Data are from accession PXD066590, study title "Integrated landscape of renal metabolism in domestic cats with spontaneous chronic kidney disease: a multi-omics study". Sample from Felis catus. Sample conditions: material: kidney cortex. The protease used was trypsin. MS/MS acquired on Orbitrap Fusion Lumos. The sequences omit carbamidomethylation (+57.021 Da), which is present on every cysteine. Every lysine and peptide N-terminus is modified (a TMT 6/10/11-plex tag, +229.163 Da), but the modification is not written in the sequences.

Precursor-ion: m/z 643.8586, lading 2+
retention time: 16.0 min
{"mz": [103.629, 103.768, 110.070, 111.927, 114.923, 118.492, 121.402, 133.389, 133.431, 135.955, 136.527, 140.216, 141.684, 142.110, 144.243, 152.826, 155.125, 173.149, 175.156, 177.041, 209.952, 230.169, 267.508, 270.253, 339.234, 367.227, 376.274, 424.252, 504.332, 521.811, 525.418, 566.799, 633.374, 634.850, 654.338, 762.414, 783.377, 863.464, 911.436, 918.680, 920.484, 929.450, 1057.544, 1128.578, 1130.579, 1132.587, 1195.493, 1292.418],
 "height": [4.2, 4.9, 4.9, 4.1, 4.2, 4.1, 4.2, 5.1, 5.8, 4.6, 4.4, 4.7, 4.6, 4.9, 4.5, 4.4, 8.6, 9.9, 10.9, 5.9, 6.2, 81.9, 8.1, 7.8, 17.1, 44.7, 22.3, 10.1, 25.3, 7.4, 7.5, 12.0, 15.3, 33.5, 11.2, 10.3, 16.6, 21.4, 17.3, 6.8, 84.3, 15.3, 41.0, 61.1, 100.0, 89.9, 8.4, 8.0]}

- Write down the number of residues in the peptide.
  Peptide length = 7 residues.

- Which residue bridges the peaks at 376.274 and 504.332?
  Between the peaks lies a gap of 128.058, matching glutamine (Q), for which the residue mass is 128.059.

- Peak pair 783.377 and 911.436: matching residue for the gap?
  The two peaks differ by 128.059; this matches glutamine (Q), residue mass 128.059.

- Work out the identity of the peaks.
  110.070 immonium H, 230.169 cleaved tag, 339.234 a1, 367.227 b1, 376.274 y1, 424.252 b2, 504.332 y2, 633.374 y3, 634.850 precursor-H2O++, 654.338 b4, 762.414 y4, 783.377 b5, 863.464 y5, 911.436 b6, 920.484 y6

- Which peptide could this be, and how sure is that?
  HGTEEQK
Estimated confidence: firm
Lower-ranked matches: none close

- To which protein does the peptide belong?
  Short/branched chain specific acyl-CoA dehydrogenase, mitochondrial (ACADSB, A0ABI7X857), residues 189 to 195.

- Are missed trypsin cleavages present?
  Zero missed sites.